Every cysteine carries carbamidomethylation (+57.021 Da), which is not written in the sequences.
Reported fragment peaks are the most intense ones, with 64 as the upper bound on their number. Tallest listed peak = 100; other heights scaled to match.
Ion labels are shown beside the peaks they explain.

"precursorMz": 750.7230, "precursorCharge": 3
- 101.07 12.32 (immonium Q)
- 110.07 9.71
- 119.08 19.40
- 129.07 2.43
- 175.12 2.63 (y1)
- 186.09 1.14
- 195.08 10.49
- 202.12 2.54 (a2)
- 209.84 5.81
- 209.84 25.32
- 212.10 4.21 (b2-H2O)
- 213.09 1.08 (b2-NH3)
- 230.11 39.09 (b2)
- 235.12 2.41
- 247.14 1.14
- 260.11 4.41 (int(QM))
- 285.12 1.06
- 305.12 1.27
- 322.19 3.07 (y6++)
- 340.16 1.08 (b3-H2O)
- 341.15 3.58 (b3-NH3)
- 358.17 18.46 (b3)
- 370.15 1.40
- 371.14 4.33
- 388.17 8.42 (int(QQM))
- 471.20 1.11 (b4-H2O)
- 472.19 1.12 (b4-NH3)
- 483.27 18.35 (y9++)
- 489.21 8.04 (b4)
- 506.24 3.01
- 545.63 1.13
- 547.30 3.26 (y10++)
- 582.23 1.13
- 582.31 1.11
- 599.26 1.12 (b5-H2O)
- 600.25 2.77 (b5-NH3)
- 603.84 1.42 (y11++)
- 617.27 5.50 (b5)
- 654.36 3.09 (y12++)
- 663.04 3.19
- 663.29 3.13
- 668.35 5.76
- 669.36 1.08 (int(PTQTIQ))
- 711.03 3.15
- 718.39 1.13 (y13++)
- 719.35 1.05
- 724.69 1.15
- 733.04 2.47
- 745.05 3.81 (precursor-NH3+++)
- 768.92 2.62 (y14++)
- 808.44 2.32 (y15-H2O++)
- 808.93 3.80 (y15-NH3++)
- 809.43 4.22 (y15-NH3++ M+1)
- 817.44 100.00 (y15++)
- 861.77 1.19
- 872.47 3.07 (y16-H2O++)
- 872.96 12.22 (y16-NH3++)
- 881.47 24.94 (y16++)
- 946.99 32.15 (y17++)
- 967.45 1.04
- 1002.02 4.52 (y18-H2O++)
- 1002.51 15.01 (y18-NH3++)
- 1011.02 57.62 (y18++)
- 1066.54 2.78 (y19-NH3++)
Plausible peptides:
  TQQMQPTQTIQPPQPTGGRR (confidence 0.99)
Molecular formula: C93H156N32O31S | Monoisotopic mass: 2249.1335 Da | Precursor error: +6.1 ppm | Share of listed intensity explained: 79% | Bond coverage: 12 of 19 | Protein match: Cyclic AMP-responsive element-binding protein 5 (CREB5, Q02930) | Residues: 347-366 | Residues the ladder does not order: T1-Q2, P12-Q14, P15-R19

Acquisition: The analysed material came from Homo sapiens. Acquired with HCD fragmentation.